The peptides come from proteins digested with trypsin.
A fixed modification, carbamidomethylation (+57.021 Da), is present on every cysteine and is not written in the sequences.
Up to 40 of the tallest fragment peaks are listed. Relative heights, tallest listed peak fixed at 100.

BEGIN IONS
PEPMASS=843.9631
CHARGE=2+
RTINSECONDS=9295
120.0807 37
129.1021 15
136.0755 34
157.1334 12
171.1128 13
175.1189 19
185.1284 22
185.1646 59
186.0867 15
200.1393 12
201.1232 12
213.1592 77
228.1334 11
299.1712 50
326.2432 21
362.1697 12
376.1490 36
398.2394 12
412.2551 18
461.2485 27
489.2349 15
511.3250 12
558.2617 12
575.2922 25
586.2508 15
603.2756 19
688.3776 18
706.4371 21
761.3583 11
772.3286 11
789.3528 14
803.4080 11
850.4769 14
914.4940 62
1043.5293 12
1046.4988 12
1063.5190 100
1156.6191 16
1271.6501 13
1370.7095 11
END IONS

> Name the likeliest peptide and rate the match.
  IVIANIPYDLNWQK (0.99)

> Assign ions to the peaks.
129.1021 [y1-H2O], 136.0755 [imm(Y)], 157.1334 [int IA-CO], 185.1284 [int IA], 185.1646 [a2], 186.0867 [int AN], 200.1393 [int NI-CO], 213.1592 [b2], 228.1334 [int NI], 299.1712 [int IAN], 326.2432 [b3], 376.1490 [int PYD], 398.2394 [int VIAN], 412.2551 [int IANI], 461.2485 [y3], 489.2349 [int IPYD], 511.3250 [b5], 558.2617 [y4-NH3], 575.2922 [y4], 603.2756 [int PYDLN], 688.3776 [y5], 789.3528 [int PYDLNW], 803.4080 [y6], 1046.4988 [y8-NH3], 1063.5190 [y8]

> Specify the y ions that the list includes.
y3, y4, y5, y6 and y8.

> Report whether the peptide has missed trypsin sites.
Zero missed sites.

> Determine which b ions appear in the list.
b2, b3 and b5.

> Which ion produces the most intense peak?
That's y8 at m/z 1063.5190, in other words the last 8 residues (PYDLNWQK), charge 1+.